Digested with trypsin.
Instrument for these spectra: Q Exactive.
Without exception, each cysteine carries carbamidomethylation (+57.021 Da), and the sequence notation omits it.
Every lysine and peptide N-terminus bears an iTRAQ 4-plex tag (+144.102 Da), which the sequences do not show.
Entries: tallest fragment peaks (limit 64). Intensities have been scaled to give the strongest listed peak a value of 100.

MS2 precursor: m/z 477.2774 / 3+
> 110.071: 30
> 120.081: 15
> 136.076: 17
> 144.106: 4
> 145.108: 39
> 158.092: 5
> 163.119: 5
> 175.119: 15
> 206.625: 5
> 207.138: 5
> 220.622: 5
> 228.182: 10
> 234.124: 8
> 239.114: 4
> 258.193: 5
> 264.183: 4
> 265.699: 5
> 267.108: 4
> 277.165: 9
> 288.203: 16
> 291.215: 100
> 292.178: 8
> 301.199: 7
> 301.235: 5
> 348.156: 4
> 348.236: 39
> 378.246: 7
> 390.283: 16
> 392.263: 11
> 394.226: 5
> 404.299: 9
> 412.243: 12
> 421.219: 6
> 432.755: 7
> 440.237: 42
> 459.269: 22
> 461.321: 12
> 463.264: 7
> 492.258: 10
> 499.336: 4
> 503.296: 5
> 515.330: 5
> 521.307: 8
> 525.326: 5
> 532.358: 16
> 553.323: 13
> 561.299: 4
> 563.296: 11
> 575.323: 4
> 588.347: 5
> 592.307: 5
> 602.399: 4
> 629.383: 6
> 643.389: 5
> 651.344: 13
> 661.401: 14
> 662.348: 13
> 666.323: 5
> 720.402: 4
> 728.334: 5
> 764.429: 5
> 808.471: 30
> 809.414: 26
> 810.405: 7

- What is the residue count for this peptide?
  Peptide length = 11 residues.

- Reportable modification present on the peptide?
  No modification to report.

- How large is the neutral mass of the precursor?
  First m/z − 1.00728, then × 3: 1428.810 Da.

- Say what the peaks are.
    291.215 y(1)
  348.236 y(2)
  463.264 y(3)
  651.344 y(5)
  764.429 y(6)
  440.237 b(3)
  220.622 b(3)++
  553.323 b(4)
  277.165 b(4)++
  412.243 a(3)
  525.326 a(4)
  110.071 H immonium
  145.108 tag ion

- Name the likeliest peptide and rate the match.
  * ASHILISTDGK - 99%

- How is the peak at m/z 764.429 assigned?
  The signal at m/z 764.429 is annotated y(6): the last 6 residues (ISTDGK), charge 1+.

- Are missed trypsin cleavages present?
  Count: 0.